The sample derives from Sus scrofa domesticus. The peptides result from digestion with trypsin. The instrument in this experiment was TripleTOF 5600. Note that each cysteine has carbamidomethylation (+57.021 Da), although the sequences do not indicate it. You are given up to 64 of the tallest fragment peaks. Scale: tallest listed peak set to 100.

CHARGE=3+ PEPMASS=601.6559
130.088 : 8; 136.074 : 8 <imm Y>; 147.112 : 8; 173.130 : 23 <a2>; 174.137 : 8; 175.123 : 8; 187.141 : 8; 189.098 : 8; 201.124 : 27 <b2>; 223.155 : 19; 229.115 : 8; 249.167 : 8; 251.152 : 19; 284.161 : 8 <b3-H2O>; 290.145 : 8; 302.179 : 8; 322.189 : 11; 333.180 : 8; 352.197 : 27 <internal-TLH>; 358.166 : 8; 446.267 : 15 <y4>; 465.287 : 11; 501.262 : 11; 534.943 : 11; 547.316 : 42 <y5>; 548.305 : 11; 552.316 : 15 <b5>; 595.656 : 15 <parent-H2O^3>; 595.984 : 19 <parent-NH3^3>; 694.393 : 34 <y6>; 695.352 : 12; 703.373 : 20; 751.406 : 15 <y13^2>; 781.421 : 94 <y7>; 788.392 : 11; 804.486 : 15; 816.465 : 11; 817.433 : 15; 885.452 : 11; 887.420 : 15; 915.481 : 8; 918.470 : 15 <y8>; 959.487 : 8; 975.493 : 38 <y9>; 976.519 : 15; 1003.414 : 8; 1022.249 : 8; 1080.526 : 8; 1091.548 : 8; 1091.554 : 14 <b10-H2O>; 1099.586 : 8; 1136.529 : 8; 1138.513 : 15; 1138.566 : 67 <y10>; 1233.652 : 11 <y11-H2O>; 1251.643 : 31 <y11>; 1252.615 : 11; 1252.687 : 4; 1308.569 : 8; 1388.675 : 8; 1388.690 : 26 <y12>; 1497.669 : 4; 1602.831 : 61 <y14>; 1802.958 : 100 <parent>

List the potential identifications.
* TVTLHIYGHSFTLSAR, 0.99

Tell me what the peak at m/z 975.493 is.
Peak at m/z 975.493, assigned y9: the last 9 residues (GHSFTLSAR), charge 1+.

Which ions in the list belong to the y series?
y4, y5, y6, y7, y8, y9, y10, y11, y12, y13 and y14.

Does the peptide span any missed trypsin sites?
No, none.

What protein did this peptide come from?
Fc gamma binding protein (FCGBP, A0A8D1ZJ65), residues 1687 to 1702 (other genes whose proteins hold it: 3).